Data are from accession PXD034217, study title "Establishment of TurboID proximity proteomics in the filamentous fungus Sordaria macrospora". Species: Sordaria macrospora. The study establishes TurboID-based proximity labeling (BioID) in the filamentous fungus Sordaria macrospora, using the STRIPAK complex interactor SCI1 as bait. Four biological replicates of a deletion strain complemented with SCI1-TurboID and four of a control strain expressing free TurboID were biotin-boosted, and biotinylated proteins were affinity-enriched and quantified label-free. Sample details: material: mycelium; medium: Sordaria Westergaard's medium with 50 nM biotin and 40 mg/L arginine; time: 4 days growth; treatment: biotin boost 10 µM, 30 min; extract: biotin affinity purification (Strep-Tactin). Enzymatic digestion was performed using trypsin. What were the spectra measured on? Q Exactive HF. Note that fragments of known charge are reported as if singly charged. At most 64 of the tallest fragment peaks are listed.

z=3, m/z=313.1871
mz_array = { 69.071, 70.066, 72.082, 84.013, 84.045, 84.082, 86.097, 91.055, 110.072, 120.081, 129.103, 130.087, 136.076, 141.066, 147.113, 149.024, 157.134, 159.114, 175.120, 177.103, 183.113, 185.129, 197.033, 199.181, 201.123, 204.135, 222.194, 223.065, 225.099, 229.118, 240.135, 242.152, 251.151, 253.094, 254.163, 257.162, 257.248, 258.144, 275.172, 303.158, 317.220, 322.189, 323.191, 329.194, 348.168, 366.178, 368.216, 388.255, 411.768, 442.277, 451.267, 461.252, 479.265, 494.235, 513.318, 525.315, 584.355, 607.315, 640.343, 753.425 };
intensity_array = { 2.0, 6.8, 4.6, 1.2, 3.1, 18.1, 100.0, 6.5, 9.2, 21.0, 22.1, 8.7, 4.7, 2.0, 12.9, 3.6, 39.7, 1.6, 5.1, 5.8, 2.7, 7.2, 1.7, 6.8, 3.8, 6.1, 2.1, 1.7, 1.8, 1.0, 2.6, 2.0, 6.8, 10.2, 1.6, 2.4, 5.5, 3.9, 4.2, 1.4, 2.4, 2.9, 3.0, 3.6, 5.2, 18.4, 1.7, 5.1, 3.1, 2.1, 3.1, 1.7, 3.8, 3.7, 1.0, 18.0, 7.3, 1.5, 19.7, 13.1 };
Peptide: ALLDHLQK
Match probability: 99%
PTMs: none
Calculated monoisotopic mass: 936.5393 Da
Mass error: +0.2 ppm
Bond coverage: 6 of 7
From protein: Heat shock protein Hsp88 (SMACR_01721, A0A8S8ZYJ1)
Protein positions: 238-245
Organism: Sordaria macrospora
Neutral mass: 936.539 Da
Order taken from the database: A1-L2
Explained peaks: 147.113 (y1) | 275.172 (y2) | 388.255 (y3) | 525.315 (y4) | 640.343 (y5) | 753.425 (y6) | 185.129 (b2) | 129.103 (y1-H2O) | 130.087 (y1-NH3) | 257.162 (y2-H2O) | 258.144 (y2-NH3) | 368.216 (y6-H2O(2+)) | 323.191 (b6-H2O(2+)) | 157.134 (a2) | 201.123 (internal-LD-CO) | 225.099 (internal-DH-CO) | 229.118 (internal-LD) | 242.152 (internal-LQ) | 251.151 (internal-HL) | 253.094 (internal-DH) | 366.178 (internal-LDH) | 479.265 (internal-LLDH) | 494.235 (internal-DHLQ) | 84.045 (immonium Q-NH3) | 84.082 (immonium K-NH3) | 86.097 (immonium L/I) | 110.072 (immonium H)